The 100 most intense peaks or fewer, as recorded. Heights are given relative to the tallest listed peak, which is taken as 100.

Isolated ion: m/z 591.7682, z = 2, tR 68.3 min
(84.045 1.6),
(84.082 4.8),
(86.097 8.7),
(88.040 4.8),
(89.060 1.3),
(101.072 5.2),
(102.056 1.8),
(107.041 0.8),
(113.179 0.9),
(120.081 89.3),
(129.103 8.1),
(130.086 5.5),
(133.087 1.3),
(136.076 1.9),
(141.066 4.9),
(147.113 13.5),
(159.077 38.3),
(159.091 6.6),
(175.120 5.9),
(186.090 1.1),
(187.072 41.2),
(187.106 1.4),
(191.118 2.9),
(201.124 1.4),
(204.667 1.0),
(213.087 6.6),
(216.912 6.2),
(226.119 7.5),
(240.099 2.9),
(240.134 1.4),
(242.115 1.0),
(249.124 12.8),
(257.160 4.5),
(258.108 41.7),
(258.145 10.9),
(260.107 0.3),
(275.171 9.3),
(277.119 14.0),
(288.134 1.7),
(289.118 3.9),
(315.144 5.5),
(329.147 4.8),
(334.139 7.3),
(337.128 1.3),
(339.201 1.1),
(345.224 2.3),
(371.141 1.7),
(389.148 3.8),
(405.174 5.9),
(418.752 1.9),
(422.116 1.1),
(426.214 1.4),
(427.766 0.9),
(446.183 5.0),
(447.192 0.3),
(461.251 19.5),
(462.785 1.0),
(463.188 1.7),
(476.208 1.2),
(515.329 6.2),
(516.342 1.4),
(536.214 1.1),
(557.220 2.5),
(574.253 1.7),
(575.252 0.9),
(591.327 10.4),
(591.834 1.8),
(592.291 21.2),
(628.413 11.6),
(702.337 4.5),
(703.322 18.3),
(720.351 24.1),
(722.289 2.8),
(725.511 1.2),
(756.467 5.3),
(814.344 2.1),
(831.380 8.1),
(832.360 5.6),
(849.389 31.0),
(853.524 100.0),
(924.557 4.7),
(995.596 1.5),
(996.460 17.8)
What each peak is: 147.113 [y1], 275.171 [y2], 461.251 [y3], 720.351 [y5], 849.389 [y6], 996.460 [y7], 187.072 [b2], 334.139 [b3], 463.188 [b4], 722.289 [b6], 129.103 [y1-H2O], 130.086 [y1-NH3], 257.160 [y2-H2O], 258.145 [y2-NH3], 288.134 [y4-NH3²⁺], 703.322 [y5-NH3], 831.380 [y6-H2O], 832.360 [y6-NH3], 88.040 [a1], 159.077 [a2], 240.099 [EQ-H2O internal], 249.124 [FE-CO internal], 258.108 [EQ internal], 260.107 [QM internal], 277.119 [FE internal], 315.144 [WQ internal], 371.141 [EQM-H2O internal], 389.148 [EQM internal], 405.174 [FEQ internal], 446.183 [QMW internal], 84.045 [E-H2O immonium], 84.082 [K-NH3 immonium], 101.072 [Q immonium], 102.056 [E immonium], 120.081 [F immonium], 159.091 [W immonium]
Candidate sequences:
* DAFEQMWQK (99%)
PTMs: none
Molecular formula: C53H75N13O16S
Backbone bonds with an ion: 6 of 8
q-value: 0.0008
Protein match: GPI-anchor transamidase (PIGK, Q92643)
Neutral mass: 1181.522 Da
Stretches of unproven order: D1-A2, Q5-M6

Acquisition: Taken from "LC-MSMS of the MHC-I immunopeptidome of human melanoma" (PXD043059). The sample comes from Homo sapiens. Sample details: extract: MHC class I immunoprecipitated peptides. No protease was used to prepare these peptides. Analysis was carried out on orbitrap.